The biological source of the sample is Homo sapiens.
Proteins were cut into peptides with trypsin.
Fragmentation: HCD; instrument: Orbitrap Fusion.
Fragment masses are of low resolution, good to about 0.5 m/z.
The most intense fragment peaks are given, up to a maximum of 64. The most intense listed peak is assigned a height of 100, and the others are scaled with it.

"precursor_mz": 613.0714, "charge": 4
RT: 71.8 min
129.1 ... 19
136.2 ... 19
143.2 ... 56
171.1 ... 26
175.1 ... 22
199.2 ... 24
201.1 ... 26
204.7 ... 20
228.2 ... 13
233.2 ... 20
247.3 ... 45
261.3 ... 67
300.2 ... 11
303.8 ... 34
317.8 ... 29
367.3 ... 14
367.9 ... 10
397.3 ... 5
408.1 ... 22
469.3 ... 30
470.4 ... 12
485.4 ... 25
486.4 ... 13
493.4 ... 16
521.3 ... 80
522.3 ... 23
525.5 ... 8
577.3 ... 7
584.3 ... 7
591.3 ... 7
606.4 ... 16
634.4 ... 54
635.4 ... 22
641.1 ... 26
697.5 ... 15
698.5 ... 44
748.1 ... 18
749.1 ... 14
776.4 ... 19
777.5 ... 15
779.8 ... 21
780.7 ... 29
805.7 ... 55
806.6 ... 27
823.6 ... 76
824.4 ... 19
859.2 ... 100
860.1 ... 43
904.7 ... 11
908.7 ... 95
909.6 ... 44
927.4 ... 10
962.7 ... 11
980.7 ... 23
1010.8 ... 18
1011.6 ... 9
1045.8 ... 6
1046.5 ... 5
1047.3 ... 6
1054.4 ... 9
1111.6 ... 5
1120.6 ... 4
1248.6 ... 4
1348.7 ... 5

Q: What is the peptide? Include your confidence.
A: RHNLIVASYDVVRNDIDFFR, 99%

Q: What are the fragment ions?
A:
| m/z | ion |
|---|---|
| 129.1 | a1 |
| 136.2 | Y immonium |
| 175.1 | y1 |
| 204.7 | b3^2 |
| 261.3 | b4^2 |
| 317.8 | b5^2 |
| 367.3 | b6^2 |
| 408.1 | b3 |
| 469.3 | y3 |
| 470.4 | y3 13C |
| 493.4 | a4 |
| 521.3 | b4 |
| 522.3 | b4 13C |
| 584.3 | y4 |
| 591.3 | y9^2 |
| 606.4 | a5 or y15^3 |
| 634.4 | b5 |
| 635.4 | b5 13C |
| 641.1 | y10^2 |
| 697.5 | y5 |
| 698.5 | y11^2 |
| 779.8 | y12^2 |
| 823.6 | y13^2 |
| 859.2 | y14^2 |
| 908.7 | y15^2 |